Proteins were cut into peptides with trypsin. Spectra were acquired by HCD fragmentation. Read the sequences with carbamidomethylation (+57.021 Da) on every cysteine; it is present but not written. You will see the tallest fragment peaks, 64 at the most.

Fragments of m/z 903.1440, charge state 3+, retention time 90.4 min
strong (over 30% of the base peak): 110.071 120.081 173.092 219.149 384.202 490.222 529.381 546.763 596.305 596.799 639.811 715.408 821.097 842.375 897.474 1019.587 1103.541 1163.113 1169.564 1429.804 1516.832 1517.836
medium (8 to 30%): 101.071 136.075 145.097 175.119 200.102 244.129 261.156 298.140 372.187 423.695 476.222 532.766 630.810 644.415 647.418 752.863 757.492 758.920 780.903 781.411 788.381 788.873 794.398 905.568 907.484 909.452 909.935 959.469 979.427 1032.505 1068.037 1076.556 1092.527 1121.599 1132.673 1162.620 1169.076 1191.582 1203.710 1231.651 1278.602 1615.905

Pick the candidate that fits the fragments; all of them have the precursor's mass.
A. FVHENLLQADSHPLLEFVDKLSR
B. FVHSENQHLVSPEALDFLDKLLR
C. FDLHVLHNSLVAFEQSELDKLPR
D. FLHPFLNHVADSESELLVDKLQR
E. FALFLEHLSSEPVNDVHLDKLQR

B; FVHSENQHLVSPEALDFLDKLLR.

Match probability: 0.99
Ions assigned: 175.119 y1; 529.381 y4; 644.415 y5; 757.492 y6; 1019.587 y8; 1132.673 y9; 1203.710 y10; 1429.804 y12; 715.408 y12++; 1516.832 y13; 758.920 y13++; 1615.905 y14; 1162.620 y20++; 821.097 y21+++; 384.202 b3; 842.375 b7; 979.427 b8; 490.222 b8++; 1092.527 b9; 546.763 b9++; 1191.582 b10; 596.305 b10++; 639.811 b11++; 752.863 b13++; 788.381 b14++; 1032.505 b18++; 630.810 b11-H2O++; 219.149 a2; 897.474 p-NH3+++; 244.129 DK internal; 298.140 PEA internal; 101.071 imm. Q; 110.071 imm. H; 120.081 imm. F; 1517.836 y13 iso1